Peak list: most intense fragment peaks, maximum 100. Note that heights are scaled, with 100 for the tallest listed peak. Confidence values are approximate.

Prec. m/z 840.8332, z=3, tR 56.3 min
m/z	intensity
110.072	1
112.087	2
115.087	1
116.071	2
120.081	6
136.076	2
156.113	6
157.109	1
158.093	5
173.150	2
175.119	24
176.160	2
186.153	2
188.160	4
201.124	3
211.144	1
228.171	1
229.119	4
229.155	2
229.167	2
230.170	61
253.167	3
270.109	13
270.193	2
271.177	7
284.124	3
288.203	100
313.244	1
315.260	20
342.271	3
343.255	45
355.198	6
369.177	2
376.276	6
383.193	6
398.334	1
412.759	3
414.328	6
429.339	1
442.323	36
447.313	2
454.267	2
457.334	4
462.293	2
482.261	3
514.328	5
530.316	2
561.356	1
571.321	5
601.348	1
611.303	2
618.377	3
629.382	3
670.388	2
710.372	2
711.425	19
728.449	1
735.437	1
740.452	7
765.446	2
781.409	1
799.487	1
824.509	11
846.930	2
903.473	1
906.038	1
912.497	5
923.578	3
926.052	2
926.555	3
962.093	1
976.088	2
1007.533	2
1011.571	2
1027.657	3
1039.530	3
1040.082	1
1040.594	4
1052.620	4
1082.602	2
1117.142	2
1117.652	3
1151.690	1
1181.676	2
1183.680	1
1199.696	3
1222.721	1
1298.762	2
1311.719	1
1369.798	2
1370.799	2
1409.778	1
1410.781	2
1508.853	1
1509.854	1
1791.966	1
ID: [+229.1629]-IVPGDIVEVAVGDK[+229.1629]VPADIR, probability 0.80; alternatively [+229.1629]-IVPGDIVEVAVGDK[+229.1629]VPADLR, probability 0.15
Precursor neutral mass: 2519.478 Da
Peak labels, assuming the first: {"288.203": "y2", "230.170": "intact tag", "343.255": "b1", "442.323": "b2", "175.119": "y1", "315.260": "a1", "711.425": "b5", "270.109": "internal-PGD", "824.509": "b6", "271.177": "y2-17", "414.328": "a2", "383.193": "internal-PGDI", "571.321": "y5", "514.328": "y7^2", "158.093": "y1-17", "457.334": "internal-K[+229.1629]V", "1052.620": "b8", "229.119": "internal-DI", "1117.652": "b18^2 13C", "482.261": "internal-PGDIV", "923.578": "b7", "1027.657": "y7", "284.124": "internal-PAD", "1199.696": "y9", "629.382": "internal-VGDK[+229.1629]", "926.555": "b14^2 13C", "201.124": "internal-DI-28", "1298.762": "y10", "611.303": "internal-PGDIVE", "530.316": "internal-GDK[+229.1629]", "270.193": "y2-18", "1181.676": "y9-18", "1370.799": "y11 13C", "670.388": "y6", "926.052": "b14^2", "369.177": "internal-VPGD", "1369.798": "y11", "1117.142": "b18^2", "112.087": "imm. R-17", "1040.082": "y18^2", "429.339": "internal-K[+229.1629]V-28", "157.109": "y1-18", "1222.721": "b10", "1151.690": "b9"}

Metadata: The sample was sourced from Mus musculus. The sample: strain: C57BL/6 background; material: tibialis anterior muscle; health: mixed: healthy and Duchenne muscular dystrophy models; time: 80 weeks of age; multiplexed genotypes: wild type, mdx, mdx52 (3 mice each); fraction: IEF fraction 28. The digesting enzyme was trypsin. Spectra from Q Exactive, fragmentation method HCD.